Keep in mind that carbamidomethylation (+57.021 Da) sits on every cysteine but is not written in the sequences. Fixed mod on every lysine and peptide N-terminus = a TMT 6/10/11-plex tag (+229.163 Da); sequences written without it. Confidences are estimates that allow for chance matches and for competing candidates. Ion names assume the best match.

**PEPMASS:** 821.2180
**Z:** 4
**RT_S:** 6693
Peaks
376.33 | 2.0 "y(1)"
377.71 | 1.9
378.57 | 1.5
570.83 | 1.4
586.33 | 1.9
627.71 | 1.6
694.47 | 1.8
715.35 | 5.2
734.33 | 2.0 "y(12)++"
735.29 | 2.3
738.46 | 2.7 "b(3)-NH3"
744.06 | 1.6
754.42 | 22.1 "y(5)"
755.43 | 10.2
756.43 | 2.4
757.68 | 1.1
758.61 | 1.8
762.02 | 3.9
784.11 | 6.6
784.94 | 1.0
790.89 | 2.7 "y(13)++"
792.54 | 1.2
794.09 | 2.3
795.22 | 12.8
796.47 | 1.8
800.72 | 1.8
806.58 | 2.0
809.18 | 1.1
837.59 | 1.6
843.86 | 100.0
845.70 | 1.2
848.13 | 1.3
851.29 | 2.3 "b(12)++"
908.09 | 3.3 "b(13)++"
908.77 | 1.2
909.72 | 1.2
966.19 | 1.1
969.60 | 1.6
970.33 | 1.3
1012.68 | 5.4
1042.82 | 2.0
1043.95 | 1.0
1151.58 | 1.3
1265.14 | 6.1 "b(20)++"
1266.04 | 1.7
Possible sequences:
  KPADMPQGSLAFLEQASANIPAPLK: 0.90
Modifications: only the fixed ones; Theoretical neutral mass: 3280.8462 Da; Intensity explained: 18%; Backbone bonds with an ion: 4 of 24; From protein: Mediator of RNA polymerase II transcription subunit 28 (Med28, Q920D3); Neutral mass: 3280.843 Da

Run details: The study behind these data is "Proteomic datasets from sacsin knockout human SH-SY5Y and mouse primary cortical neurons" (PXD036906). Source species: Mus musculus. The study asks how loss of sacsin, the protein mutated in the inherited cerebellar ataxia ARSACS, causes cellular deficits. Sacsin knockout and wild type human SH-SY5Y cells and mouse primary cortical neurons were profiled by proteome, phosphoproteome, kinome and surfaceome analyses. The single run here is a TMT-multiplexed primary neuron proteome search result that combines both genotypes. The proteins underwent trypsin digestion. The fragmentation method was CID. MS2 resolution: low (0.5 m/z tolerance).